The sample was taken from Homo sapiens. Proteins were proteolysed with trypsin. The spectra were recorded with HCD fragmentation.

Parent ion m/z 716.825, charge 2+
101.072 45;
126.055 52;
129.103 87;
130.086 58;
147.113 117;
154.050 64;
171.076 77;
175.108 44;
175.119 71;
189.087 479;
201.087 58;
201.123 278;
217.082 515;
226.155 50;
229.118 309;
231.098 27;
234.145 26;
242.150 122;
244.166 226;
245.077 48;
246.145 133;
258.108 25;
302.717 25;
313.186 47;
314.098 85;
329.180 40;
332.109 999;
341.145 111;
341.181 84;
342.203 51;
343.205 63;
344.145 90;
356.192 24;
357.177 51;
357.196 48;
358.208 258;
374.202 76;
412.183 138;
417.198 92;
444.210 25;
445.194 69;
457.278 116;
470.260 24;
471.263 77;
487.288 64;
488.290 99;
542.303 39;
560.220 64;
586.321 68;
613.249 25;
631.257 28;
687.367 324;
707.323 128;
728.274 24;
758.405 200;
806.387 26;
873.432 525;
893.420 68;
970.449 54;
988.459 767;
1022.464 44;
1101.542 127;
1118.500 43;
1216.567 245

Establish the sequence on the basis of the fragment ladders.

The precursor has m/z 716.825 and charge 2+, which gives a neutral mass of 1431.635 Da.

y fragments, read from the C-terminus, starting with one water and one proton (19.018):
y1 147.113: +128.095 = K
y2 244.166: +97.053 = P
y3 358.208: +114.042 = N
y4 457.278: +99.070 = V
y5 586.321: +129.043 = E
y6 687.367: +101.046 = T
y7 758.405: +71.038 = A
y8 873.432: +115.027 = a gap consistent with D
y9 988.459: +115.027 = D
y10 1101.542: +113.083 = L/I
y11 1216.567: +115.025 = D
How far from the last y ion to MH+? 216.08 = maybe D + T, or E + S; order not shown

b ladder, read from the N-terminal end, beginning with a proton (1.007):
b2 217.082: +216.075 = maybe D + T, or E + S; order not shown
b3 332.109: +115.027 = D
b4 445.194: +113.085 = L/I
b5 560.220: +115.026 = D

Result: [216.075 Da]DLD[115.027 Da]ATEVNPK, incomplete where a mass is shown. L is written for L/I.

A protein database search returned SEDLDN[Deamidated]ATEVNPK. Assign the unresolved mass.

Gap 216.075 -> SE (216.075)
Gap 115.027 -> N[Deamidated] (115.027)
Total: 1431.637 Da calculated, 1431.635 Da from the precursor.

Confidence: confident
Ion assignments: y1 at 147.113 | y2 at 244.166 | y3 at 358.208 | y4 at 457.278 | y5 at 586.321 | y6 at 687.367 | y7 at 758.405 | y8 at 873.432 | y9 at 988.459 | y10 at 1101.542 | y11 at 1216.567 | b2 at 217.082 | b3 at 332.109 | b4 at 445.194 | b5 at 560.220 | y1-H2O at 129.103 | y1-NH3 at 130.086 | y2-H2O at 226.155 | y3-NH3 at 341.181 | y9-H2O at 970.449 | b3-H2O at 314.098 | b7-H2O at 728.274 | a2 at 189.087 | a4 at 417.198 | internal-DL-CO at 201.123 | internal-DL at 229.118 | internal-TE at 231.098 | internal-ED at 245.077 | internal-DLD at 344.145 | internal-TEVN at 444.210